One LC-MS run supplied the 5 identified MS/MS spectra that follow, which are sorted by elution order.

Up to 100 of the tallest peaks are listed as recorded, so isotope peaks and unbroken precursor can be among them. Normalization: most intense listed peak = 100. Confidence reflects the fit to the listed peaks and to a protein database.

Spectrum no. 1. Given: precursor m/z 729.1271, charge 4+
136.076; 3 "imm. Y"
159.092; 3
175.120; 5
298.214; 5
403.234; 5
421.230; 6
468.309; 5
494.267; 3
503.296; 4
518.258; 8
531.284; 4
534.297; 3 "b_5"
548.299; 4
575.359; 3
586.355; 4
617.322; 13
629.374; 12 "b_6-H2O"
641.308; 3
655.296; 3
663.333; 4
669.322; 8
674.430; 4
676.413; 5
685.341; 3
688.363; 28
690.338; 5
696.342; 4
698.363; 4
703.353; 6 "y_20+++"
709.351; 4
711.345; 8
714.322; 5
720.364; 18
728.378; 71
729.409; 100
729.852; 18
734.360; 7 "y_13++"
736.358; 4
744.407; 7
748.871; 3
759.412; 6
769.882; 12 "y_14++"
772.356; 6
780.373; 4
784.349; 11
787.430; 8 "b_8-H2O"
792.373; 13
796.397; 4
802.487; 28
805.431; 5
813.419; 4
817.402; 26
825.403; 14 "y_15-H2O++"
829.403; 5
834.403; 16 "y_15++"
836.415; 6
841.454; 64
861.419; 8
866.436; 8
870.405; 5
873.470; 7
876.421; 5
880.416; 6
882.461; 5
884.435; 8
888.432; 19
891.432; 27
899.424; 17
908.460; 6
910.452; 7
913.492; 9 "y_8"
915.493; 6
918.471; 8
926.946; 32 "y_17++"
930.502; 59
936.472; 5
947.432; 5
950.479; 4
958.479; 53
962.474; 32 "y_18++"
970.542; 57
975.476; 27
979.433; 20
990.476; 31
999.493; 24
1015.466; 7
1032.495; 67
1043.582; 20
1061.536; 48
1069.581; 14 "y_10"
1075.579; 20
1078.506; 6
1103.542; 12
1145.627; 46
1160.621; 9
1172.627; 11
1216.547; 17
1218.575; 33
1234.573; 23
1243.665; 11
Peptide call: VGTLYITGLAAGQEATC(+57.02)HVGSVC(+57.02)VAHLK with an M+1 precursor
Estimated confidence: 90%
Neutral mass: 2912.479 Da (M+1 peak)

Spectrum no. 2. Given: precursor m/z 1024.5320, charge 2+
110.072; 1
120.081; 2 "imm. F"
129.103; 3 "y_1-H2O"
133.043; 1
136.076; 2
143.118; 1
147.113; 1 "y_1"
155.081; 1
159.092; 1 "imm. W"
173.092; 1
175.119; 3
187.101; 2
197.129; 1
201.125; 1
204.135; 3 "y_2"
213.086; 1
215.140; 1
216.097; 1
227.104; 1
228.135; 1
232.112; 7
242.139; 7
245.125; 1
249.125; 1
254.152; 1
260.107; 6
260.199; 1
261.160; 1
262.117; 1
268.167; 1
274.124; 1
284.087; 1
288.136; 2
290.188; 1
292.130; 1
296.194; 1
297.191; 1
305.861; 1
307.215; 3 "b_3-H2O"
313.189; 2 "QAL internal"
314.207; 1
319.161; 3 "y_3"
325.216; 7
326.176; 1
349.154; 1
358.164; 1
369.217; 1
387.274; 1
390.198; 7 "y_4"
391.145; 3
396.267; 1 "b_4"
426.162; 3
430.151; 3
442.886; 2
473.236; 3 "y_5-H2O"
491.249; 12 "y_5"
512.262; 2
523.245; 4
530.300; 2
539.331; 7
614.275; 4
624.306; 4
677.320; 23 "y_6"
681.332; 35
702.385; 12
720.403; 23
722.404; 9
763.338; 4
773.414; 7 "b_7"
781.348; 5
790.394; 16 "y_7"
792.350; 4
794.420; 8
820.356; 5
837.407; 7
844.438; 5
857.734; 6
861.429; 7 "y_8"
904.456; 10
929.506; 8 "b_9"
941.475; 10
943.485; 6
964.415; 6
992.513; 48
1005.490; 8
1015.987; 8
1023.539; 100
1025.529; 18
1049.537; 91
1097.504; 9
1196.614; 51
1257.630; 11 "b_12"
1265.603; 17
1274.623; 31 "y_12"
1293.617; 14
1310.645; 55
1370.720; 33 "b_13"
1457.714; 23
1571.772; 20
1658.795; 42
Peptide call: KPVATFEGVEQALWTADGK with an M+1 precursor
Estimated confidence: 99%
Neutral mass: 2047.049 Da (M+1 peak)

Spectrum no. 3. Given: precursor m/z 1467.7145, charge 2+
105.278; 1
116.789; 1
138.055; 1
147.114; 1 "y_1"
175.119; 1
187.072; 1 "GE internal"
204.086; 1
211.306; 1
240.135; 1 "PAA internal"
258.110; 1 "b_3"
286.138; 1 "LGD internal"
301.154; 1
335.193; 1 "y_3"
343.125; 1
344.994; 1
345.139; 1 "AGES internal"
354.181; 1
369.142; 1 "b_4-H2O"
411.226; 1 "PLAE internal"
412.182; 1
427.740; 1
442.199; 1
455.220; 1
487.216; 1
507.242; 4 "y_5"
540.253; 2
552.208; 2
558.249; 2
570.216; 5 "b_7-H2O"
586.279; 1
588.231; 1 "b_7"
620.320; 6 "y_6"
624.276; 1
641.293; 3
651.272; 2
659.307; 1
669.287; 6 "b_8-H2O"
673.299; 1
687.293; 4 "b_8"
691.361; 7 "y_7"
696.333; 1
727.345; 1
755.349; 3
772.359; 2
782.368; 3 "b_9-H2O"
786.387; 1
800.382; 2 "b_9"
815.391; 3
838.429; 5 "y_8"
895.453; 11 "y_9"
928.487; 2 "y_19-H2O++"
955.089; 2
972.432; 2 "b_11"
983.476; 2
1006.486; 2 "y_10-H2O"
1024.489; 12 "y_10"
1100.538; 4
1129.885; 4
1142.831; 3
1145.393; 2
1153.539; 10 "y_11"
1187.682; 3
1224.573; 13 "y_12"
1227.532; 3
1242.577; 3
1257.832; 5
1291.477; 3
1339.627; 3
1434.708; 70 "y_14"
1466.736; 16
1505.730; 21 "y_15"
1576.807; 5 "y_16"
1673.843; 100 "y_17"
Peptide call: EAGESGGVLGDSSLPAAPLAEEGFALGDSTK with an M+2 precursor
Estimated confidence: 99%
Neutral mass: 2933.414 Da (M+2 peak)

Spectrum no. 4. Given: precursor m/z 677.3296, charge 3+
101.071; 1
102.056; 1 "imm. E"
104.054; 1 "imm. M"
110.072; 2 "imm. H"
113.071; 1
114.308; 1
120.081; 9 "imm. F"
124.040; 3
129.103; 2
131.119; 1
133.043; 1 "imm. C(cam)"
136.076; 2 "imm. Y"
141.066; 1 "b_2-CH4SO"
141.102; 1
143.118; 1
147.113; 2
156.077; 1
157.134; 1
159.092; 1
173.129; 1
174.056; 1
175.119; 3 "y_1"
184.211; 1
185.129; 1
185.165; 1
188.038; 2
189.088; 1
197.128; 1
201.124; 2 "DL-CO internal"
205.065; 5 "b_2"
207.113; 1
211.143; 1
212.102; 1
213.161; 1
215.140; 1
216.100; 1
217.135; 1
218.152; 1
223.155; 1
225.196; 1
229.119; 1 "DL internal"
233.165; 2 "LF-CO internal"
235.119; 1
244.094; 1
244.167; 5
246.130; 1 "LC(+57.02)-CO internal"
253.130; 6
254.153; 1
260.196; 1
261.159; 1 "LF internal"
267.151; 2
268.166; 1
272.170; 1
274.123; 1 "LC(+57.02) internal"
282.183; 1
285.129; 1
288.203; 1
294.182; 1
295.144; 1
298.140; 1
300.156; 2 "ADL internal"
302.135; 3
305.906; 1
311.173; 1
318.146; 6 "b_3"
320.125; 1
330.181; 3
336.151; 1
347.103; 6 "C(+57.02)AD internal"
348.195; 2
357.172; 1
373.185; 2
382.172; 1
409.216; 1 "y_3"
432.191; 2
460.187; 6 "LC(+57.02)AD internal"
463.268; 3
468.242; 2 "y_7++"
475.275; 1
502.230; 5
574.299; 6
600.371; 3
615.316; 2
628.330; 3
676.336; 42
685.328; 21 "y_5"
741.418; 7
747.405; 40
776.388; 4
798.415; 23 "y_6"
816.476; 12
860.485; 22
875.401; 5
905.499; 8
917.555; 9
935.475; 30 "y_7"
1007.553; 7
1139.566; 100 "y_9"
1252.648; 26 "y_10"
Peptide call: GM(+15.99)LC(+57.02)ADLIGFHLFEYAR with an M+1 precursor
Estimated confidence: 99%
Neutral mass: 2028.967 Da (M+1 peak)

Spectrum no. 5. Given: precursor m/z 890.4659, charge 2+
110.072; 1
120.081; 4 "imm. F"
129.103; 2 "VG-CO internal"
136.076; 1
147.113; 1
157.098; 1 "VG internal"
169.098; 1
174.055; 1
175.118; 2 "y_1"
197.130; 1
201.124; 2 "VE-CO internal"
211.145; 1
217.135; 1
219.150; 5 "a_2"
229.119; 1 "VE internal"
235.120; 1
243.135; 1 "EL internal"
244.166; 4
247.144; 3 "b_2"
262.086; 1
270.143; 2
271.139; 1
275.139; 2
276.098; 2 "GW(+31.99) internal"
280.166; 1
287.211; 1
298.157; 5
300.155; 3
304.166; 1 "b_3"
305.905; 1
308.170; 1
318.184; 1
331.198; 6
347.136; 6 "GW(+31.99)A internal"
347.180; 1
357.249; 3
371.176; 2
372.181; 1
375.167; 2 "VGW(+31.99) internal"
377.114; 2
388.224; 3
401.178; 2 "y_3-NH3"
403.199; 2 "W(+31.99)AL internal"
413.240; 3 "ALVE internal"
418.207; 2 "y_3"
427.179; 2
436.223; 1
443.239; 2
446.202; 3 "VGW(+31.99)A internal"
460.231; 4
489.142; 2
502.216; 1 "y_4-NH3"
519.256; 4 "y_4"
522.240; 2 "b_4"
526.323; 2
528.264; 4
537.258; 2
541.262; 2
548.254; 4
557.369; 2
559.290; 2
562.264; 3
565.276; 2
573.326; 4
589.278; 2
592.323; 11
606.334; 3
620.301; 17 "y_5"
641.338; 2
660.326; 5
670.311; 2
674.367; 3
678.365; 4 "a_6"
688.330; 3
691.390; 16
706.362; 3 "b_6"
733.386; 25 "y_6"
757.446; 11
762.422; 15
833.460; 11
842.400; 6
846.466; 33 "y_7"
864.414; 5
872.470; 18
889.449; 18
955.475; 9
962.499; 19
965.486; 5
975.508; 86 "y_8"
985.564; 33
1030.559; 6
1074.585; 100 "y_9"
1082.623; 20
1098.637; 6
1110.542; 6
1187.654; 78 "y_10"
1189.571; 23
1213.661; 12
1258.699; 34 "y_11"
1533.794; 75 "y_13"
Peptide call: FVGW(+31.99)ALVELLTTNER
Estimated confidence: 90%
Neutral mass: 1778.917 Da

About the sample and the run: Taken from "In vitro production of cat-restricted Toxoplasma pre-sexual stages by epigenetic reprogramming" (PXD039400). Species in the dataset: Homo sapiens and Toxoplasma gondii RH. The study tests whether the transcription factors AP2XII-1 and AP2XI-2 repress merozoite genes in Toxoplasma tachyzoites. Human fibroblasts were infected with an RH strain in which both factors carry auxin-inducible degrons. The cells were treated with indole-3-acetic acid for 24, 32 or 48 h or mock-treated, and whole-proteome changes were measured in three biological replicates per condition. Experimental condition: strain: RH AP2XII-1 mAID / AP2XI-2 mAID; material: infected human foreskin fibroblast cells; genotype: AP2XII-1 and AP2XI-2 conditional double knockdown (auxin-inducible degron); treatment: indole-3-acetic acid (AP2 depletion); time: 48 h; medium: DMEM with 10% fetal bovine serum. Digestion was done with trypsin. The measurements were made on Q Exactive HF.